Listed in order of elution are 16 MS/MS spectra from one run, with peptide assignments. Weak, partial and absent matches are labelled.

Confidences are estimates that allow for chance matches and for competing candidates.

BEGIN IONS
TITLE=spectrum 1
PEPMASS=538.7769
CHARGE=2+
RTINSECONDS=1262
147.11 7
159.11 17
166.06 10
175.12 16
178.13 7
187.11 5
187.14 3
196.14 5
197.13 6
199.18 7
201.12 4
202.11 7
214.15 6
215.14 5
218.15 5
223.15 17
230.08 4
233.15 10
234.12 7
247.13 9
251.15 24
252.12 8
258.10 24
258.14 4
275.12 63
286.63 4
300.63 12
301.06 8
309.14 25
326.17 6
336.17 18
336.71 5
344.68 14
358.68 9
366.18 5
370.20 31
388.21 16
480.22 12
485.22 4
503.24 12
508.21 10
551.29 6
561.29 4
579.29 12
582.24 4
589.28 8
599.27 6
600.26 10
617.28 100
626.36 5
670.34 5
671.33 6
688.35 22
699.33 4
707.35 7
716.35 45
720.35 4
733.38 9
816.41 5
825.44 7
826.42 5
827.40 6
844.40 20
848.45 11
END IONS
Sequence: HHIDNVQIT
Conf.: 99%
Precursor mass error: -1.7 ppm
Explained intensity: 62%
Protein: Glucose-6-phosphate 1-dehydrogenase (MMYC01_200563, A0A175WGN5)
Position in protein: 214-222
Cleavage: one end was not made by the enzyme
Order taken from the database: I8-T9
Identified fragments:
617.28	b5
275.12	b2
716.35	b6
370.20	b3-H2O
309.14	b5++
251.15	int(HI)
688.35	a6
844.40	b7
223.15	int(HI-CO)
388.21	b3
503.24	b4
480.22	int(HIDN)
300.63	b5-NH3++
600.26	b5-NH3
233.15	y2
358.68	b6++
247.13	a2
252.12	b4++
589.28	a5
671.33	y6-H2O
599.27	b5-H2O
816.41	a7
215.14	y2-H2O
366.18	int(HID)
485.22	b4-H2O
230.08	int(DN)

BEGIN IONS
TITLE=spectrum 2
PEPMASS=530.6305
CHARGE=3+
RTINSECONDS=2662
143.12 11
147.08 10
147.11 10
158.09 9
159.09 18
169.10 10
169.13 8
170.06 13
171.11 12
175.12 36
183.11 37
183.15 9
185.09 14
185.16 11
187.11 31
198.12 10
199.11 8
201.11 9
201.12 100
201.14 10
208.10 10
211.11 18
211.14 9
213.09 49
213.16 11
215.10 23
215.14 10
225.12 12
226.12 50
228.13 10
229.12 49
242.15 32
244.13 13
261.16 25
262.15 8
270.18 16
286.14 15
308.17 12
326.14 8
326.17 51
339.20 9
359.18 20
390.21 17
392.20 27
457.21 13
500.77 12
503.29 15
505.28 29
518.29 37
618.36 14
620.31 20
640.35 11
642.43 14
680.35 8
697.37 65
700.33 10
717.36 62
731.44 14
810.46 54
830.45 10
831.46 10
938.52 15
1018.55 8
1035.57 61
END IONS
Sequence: LQVDVPQLGHLQSR
Conf.: 99%
Precursor mass error: +0.7 ppm
Explained intensity: 30%
Protein: nitric oxide dioxygenase (MMYC01_207155, A0A175W1X2)
Position in protein: 195-208
Cleavage: one end was not made by the enzyme
Order taken from the database: L1-Q2, V3-V5
Identified fragments:
697.37	y6
1035.57	y9
810.46	y7
518.29	y9++
175.12	y1
242.15	b2
390.21	y3
938.52	y8
503.29	y4
225.12	b2-NH3
308.17	int(LGH)
640.35	y5
339.20	int(PQL)
158.09	y1-NH3
1018.55	y9-NH3
262.15	y2
680.35	y6-NH3

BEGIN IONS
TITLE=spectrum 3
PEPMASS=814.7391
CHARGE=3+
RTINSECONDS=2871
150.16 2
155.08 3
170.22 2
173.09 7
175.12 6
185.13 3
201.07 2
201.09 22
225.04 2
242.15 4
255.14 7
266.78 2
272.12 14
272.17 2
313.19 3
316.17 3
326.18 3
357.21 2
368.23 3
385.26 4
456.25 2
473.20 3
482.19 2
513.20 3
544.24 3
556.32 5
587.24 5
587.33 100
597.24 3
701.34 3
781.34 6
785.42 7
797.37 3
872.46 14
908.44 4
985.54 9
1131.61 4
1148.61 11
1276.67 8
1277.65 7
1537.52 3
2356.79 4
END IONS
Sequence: AEALQLADTDHQYISGTAGNPLR as its M+1 isotope
Conf.: 98%
Explained intensity: 38%
Protein: DNA-directed RNA polymerase subunit (MMYC01_209845, A0A175VQE7)
Position in protein: 672-694
Order taken from the database: A1-E2, L4-L6, A7-H11, G16-A18, G19-N20, P21-L22
Identified fragments:
201.09	b2
272.12	b3
872.46	y9
1148.61	y11
985.54	y10
1276.67	y12
173.09	a2
785.42	y8
175.12	y1
556.32	y5
908.44	y17++
385.26	y3
368.23	y3-NH3
313.19	int(ALQ)

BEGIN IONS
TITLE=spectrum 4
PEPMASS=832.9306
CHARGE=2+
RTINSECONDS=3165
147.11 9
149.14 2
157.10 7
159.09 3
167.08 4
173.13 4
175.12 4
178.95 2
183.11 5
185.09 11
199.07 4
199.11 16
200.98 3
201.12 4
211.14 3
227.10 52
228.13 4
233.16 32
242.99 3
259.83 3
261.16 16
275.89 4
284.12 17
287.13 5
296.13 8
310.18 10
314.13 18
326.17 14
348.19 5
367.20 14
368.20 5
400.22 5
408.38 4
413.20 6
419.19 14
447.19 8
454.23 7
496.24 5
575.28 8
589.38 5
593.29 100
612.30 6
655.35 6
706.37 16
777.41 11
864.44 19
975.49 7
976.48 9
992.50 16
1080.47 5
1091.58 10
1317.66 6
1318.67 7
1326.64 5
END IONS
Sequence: FLSPEVQSALPEGYK
Conf.: 99%
Precursor mass error: +0.5 ppm
Explained intensity: 87%
Protein: Glucosamine 6-phosphate N-acetyltransferase (MMYC01_204020, A0A175W513)
Position in protein: 11-25
Cleavage: one end was not made by the enzyme
Order taken from the database: F1-L2, P4-E5
Identified fragments:
593.29	y5
227.10	int(PE)
233.16	a2
864.44	y8
314.13	int(SPE)
284.12	int(PEG)
706.37	y6
992.50	y9
199.11	int(PE-CO)
261.16	b2
326.17	int(PEV)
367.20	y3
777.41	y7
185.09	int(SP)
310.18	y2
1091.58	y10
147.11	y1
976.48	y9-NH3 isotope
296.13	int(SPE-H2O)
575.28	y5-H2O
975.49	y9-NH3
454.23	int(PEVQ)
157.10	int(SP-CO)
1318.67	y12 isotope
612.30	int(PEVQSA)
413.20	int(SPEV)
1317.66	y12
655.35	b6-H2O
496.24	y4
183.11	int(LS-H2O)
348.19	b3
400.22	int(QSAL)
287.13	int(QSA)
201.12	int(LS)
228.13	int(VQ)
167.08	int(SP-H2O)
173.13	int(LS-CO)
211.14	int(LP)

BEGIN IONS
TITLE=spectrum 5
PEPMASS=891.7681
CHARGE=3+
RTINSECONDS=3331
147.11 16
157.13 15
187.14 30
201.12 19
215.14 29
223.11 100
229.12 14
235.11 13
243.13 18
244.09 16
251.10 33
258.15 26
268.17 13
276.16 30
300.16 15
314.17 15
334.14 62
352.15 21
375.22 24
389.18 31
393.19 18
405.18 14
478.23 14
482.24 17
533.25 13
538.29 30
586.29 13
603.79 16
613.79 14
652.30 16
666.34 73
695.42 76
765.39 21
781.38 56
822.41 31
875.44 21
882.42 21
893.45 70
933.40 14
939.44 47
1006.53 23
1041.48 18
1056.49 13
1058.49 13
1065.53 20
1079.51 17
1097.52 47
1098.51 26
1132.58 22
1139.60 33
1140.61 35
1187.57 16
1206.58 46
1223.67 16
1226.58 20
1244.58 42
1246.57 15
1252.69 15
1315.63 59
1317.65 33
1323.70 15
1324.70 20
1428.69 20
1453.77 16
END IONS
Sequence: SYTAPGTHGTTLGAIFGTGTN[+0.9840]GAYVEK as its M+1 isotope
Conf.: 90%
Explained intensity: 54%
Protein: Phosphotransferase (MMYC01_203869, A0A175W7P0)
Position in protein: 218-244
Order taken from the database: S1-Y2, A4-L12, G17-T18, G22-A23
Identified fragments:
223.11	a2
666.34	y6
334.14	b3-H2O
1315.63	b14
781.38	y7
1097.52	y11
939.44	y9
1244.58	b13
251.10	b2
276.16	y2
538.29	y4
187.14	int(TL-CO)
215.14	int(TL)
258.15	y2-H2O
375.22	y3
882.42	y8
352.15	b3
1428.69	b15
1226.58	b13-H2O
201.12	int(VE-CO)
393.19	int(PGTH)
1079.51	y11-H2O
147.11	y1
244.09	int(N[+0.9840]GA)
1187.57	b12
405.18	b4-H2O
229.12	int(VE)
613.79	b13-H2O++
1056.49	b11-H2O
235.11	int(AY)

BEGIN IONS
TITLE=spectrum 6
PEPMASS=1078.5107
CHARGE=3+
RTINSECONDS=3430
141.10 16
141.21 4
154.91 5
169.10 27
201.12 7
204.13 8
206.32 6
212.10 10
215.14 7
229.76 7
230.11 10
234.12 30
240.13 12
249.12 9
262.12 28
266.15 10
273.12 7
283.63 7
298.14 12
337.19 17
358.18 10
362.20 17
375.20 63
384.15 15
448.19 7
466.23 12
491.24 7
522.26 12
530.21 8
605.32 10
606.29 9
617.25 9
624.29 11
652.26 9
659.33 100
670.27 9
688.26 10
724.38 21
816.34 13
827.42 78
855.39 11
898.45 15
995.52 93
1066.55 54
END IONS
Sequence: NFLFTQPSESESAQTN[+0.9840]GQTVAPAPAPAESAGK
Conf.: 75%
Not ruled out: NFLFTQPSESESAQTNGQ[+0.9840]TVAPAPAPAESAGK 5%; something unlisted 20%
Identified fragments under the best match:
659.33	y7
995.52	y11
827.42	y9
375.20	b3
1066.55	y12
234.12	a2
262.12	b2
169.10	int(AP)
362.20	y4
141.10	int(AP-CO)
898.45	y10
466.23	int(PAPAE)
298.14	int(PAE)
240.13	int(APA)
230.11	int(TQ)
266.15	int(PAP)
605.32	b5-H2O
212.10	int(TQ-H2O)
358.18	b3-NH3
606.29	b5-NH3
249.12	int(FT)
204.13	y2
201.12	int(TV)
491.24	y5

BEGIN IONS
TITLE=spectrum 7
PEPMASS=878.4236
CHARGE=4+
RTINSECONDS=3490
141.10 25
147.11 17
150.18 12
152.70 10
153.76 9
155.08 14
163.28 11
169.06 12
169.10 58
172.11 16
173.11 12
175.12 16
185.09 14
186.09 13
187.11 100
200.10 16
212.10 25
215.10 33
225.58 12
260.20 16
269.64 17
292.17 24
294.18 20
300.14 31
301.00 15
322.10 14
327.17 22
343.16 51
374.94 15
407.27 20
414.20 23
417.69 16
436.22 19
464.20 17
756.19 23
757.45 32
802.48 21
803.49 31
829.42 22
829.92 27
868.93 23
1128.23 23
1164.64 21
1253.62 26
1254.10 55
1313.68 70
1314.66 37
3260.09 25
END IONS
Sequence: DVQAPAMYKPSDEQFFEDESHQKPNIAFLK as its M+1 isotope
Conf.: 90%
Explained intensity: 26%
Protein: Serine/threonine-protein phosphatase (MMYC01_209144, A0A175VQK7)
Position in protein: 58-87
Order taken from the database: D1-V2, P5-K23, P24-A27
Identified fragments:
187.11	a2
343.16	b3
215.10	b2
300.14	int(PAM)
414.20	b4
802.48	y7
407.27	y3
147.11	y1
260.20	y2

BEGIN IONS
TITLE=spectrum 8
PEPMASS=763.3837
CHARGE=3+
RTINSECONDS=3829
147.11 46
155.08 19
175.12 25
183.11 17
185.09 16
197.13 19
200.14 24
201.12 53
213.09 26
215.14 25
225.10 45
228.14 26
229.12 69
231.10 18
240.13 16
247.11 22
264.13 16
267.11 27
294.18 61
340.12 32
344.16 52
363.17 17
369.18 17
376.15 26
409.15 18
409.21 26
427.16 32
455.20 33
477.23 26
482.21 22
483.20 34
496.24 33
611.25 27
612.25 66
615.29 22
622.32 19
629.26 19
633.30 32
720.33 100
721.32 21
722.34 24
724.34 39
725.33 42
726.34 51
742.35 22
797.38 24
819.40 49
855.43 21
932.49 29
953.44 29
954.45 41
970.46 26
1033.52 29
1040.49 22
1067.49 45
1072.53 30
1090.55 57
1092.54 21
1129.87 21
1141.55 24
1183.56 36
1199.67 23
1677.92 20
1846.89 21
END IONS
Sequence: QYAHELIDNIGTLVSHSDFK as its M+1 isotope
Conf.: 99%
Explained intensity: 71%
Protein: Importin subunit beta-4 (MMYC01_200851, A0A175WGT3)
Position in protein: 476-495
Order taken from the database: Q1-A3, H4-E5, N9-I10
Identified fragments:
720.33	y6
229.12	int(ID)
612.25	b5-NH3
294.18	y2
1090.55	y10
201.12	int(ID-CO)
726.34	b6-NH3 isotope
819.40	y7
147.11	y1
225.10	int(SH)
1067.49	b9-NH3
725.33	b6-NH3
954.45	b8-NH3 isotope
724.34	b6-H2O
483.20	b4-NH3
496.24	y4
340.12	int(HSD)
633.30	y5
427.16	int(SHSD)
1072.53	y10-H2O
932.49	y8
953.44	b8-NH3
1033.52	y9
611.25	b5-H2O
267.11	int(HE)
228.14	int(NI)
409.21	y3
477.23	b8-NH3++
970.46	b8
215.14	int(TL)
200.14	int(NI-CO)
742.35	b6
482.21	b4-H2O
615.29	y5-H2O
855.43	b7
629.26	b5
197.13	int(TL-H2O)
363.17	b3
264.13	a2

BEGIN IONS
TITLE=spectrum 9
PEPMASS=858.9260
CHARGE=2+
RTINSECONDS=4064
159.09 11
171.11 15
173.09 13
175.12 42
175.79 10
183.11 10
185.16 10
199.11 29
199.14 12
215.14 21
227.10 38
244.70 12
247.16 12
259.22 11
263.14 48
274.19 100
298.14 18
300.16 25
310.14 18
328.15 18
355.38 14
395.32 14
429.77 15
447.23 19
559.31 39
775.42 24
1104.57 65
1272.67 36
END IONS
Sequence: TPEEGVSLEMLAADVR
Conf.: 90%
Precursor mass error: -1.5 ppm
Explained intensity: 54%
Protein: ATP-dependent 6-phosphofructokinase (MMYC01_206526, A0A175VSN8)
Position in protein: 663-678
Cleavage: one end was not made by the enzyme
Order taken from the database: T1-P2, E4-V6, S7-E9, M10-D14
Identified fragments:
274.19	y2
1104.57	y10
175.12	y1
227.10	int(PE)
199.11	b2
300.16	a3
775.42	y7
328.15	b3
310.14	b3-H2O
171.11	a2

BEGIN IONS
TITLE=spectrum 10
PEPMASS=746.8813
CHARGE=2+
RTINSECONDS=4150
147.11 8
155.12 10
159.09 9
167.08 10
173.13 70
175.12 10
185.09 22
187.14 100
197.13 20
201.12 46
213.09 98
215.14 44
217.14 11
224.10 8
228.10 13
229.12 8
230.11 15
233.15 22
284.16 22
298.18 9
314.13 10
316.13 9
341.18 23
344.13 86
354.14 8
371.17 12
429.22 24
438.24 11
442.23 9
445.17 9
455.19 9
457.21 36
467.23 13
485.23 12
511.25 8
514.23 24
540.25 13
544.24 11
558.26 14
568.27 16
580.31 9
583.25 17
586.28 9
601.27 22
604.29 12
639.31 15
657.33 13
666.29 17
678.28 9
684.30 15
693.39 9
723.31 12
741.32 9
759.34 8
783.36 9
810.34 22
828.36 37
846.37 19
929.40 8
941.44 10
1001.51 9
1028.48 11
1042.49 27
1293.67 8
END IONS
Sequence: VTPDMLGSTGSITIT
Conf.: 85%
Not ruled out: something unlisted 15%
Precursor mass error: -0.7 ppm
Explained intensity: 35%
Protein: Heat shock protein 60 (MMYC01_201385, A0A175WCI9)
Position in protein: 338-352
Cleavage: one end was not made by the enzyme
Order taken from the database: V1-T2, D4-M5, G7-T13, I14-T15
Identified fragments:
344.13	int(PDM)
173.13	a2
201.12	b2
215.14	y2-H2O
457.21	int(PDML)
514.23	int(PDMLG)
601.27	int(PDMLGS)
233.15	y2
639.31	b6-H2O
657.33	b6
1028.48	b11-H2O
544.24	b5
941.44	b10-H2O
314.13	int(TPD)
298.18	b3
445.17	int(TPDM)

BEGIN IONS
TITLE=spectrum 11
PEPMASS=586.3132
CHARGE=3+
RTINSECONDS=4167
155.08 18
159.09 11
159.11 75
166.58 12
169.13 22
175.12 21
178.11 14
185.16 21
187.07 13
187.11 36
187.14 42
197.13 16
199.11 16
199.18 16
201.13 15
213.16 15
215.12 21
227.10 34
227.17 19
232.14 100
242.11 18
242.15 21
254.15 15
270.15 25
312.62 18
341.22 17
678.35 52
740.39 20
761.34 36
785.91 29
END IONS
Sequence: SVTIPEVLRPWMDGR as its M+1 isotope
Conf.: 90%
Explained intensity: 61%
Protein: serine--tRNA ligase (MMYC01_202031, A0A175WEZ6)
Position in protein: 515-529
Order taken from the database: S1-V2, T3-I4, P5-R9, P10-D13
Identified fragments:
232.14	y2
159.11	a2
678.35	y11++
761.34	y6
187.11	b2
227.10	int(PE)
270.15	b3-H2O
175.12	y1
185.16	int(VL-CO)
215.12	y2-NH3
199.11	int(PE-CO)
201.13	int(VT)
213.16	int(VL)
159.09	Imm-W

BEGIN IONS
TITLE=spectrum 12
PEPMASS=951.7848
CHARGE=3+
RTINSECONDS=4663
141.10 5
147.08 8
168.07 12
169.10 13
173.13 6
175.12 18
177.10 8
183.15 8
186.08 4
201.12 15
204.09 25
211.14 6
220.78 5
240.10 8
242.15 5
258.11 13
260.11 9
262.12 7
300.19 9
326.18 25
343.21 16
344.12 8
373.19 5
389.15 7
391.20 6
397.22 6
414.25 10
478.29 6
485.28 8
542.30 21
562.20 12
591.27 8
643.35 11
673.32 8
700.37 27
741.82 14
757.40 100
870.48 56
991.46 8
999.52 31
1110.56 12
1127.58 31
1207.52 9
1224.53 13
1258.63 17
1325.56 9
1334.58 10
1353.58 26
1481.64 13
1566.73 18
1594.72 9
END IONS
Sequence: FGGGGDAVDREYEQLMQELGGTGAAPAR as its M+1 isotope
Conf.: 99%
Explained intensity: 75%
Protein: Branchpoint-bridging protein (MMYC01_207915, A0A175VUL0)
Position in protein: 383-410
Order taken from the database: F1-G3, G4-Y12, P26-A27
Identified fragments:
757.40	y9
870.48	y10
999.52	y11
1127.58	y12
700.37	y8
1353.58	b13
326.18	y3-NH3
542.30	y6
1566.73	a15
175.12	y1
1258.63	y13
343.21	y3
169.10	int(AP)
258.11	int(EQ)
1224.53	b12
1481.64	b14
1110.56	y12-NH3
643.35	y7
414.25	y4
260.11	int(MQ)
1594.72	b15
1207.52	b12-NH3
177.10	a2
240.10	int(EQ-H2O)
485.28	y5
262.12	b3
389.15	int(MQE)
397.22	y4-NH3
242.15	int(QL)
373.19	int(QLM)
141.10	int(AP-CO)

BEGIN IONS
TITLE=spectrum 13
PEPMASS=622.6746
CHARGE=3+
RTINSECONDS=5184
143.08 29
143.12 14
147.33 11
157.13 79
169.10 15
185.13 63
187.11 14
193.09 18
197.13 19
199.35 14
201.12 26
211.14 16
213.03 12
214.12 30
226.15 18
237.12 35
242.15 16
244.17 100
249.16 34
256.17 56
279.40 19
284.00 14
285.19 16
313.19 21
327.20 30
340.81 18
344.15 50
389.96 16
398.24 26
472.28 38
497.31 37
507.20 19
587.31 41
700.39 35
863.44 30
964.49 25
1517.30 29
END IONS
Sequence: ALAAAVLGYATYIDDLPK as its M+1 isotope
Conf.: 99%
Explained intensity: 68%
Protein: nitric oxide dioxygenase (MMYC01_207155, A0A175W1X2)
Position in protein: 59-76
Order taken from the database: A1-L2, L7-A10, D15-L16, P17-K18
Identified fragments:
244.17	y2
157.13	a2
185.13	b2
256.17	b3
344.15	int(IDD)
587.31	y5
472.28	y4
497.31	b6
700.39	y6
863.44	y7
214.12	int(AAA)
327.20	b4
143.08	int(AA)
398.24	b5
964.49	y8
313.19	int(AAAV)
226.15	y2-H2O
242.15	int(AAV)
211.14	int(LP)

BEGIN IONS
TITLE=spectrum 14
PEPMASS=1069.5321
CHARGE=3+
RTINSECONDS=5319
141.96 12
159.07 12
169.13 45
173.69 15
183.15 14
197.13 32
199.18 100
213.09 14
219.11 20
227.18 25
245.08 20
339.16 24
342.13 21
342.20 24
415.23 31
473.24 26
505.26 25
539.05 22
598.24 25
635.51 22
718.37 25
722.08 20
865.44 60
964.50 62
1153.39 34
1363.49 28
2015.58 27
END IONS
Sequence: LIDEPVFAFYLTDTDGQSEVVFGGVDKDK as its M+2 isotope
Conf.: 60%
Not ruled out: something unlisted 40%
Identified fragments:
199.18	a2
865.44	y8
169.13	int(PV-CO)
197.13	int(PV)
415.23	int(PVFA)
473.24	int(EPVF)
505.26	y4
718.37	y7
227.18	b2
342.20	b3
342.13	int(DEP)
219.11	int(FA)
245.08	int(DE)

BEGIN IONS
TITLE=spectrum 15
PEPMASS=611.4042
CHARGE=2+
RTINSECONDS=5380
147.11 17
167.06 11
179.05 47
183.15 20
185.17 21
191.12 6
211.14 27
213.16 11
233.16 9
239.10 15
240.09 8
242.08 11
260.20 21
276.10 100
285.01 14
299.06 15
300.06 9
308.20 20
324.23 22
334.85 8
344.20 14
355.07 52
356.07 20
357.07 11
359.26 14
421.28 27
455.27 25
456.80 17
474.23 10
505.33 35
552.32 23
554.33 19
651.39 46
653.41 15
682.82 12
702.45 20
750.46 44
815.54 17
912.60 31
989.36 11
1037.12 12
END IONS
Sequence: LVPPLLMVVLK
Conf.: 99%
Precursor mass error: +0.7 ppm
Explained intensity: 45%
Protein: Elongation factor 1-gamma (MMYC01_210205, A0A175VPX8)
Position in protein: 114-124
Cleavage: one end was not made by the enzyme
Order taken from the database: L1-V2, L6-V8
Identified fragments:
651.39	int(PPLLMV)
505.33	y9++
912.60	y8
421.28	int(PPLL)
455.27	int(PLLM)
552.32	int(PPLLM)
324.23	int(PLL)
260.20	y2
185.17	a2
308.20	int(PPL)
702.45	y6
147.11	y1
456.80	y8++
815.54	y7
653.41	int(PLLMVV)
359.26	y3
344.20	int(LMV)
213.16	b2

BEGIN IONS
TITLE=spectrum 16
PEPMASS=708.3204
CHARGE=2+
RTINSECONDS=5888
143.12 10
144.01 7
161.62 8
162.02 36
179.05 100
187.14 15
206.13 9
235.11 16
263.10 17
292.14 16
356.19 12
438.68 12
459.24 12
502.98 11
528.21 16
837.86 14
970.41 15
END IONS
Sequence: AVQGMLDFDFIC[+57.0215]
Conf.: 90%
Precursor mass error: +0.1 ppm
Explained intensity: 53%
Protein: ATP citrate synthase (MMYC01_202379, A0A175W850)
Position in protein: 58-69
Cleavage: one end was not made by the enzyme
Order taken from the database: A1-G4, M5-F10
Identified fragments:
179.05	y1
263.10	int(DF)
235.11	int(DF-CO)
292.14	y2
356.19	b4
143.12	a2

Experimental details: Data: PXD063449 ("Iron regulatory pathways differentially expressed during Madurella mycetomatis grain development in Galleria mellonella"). The sample was obtained from Madurella mycetomatis. Conditions of this sample: strain: MM55; material: mycelia; treatment: iron limitation; time: 7 days; medium: iron-deplete yeast nitrogen base with glucose and glutamine, pH 6.5; extract: SDS lysate, FASP tryptic digest. Proteolysis was carried out with trypsin. Fragmentation: HCD; instrument: Q Exactive.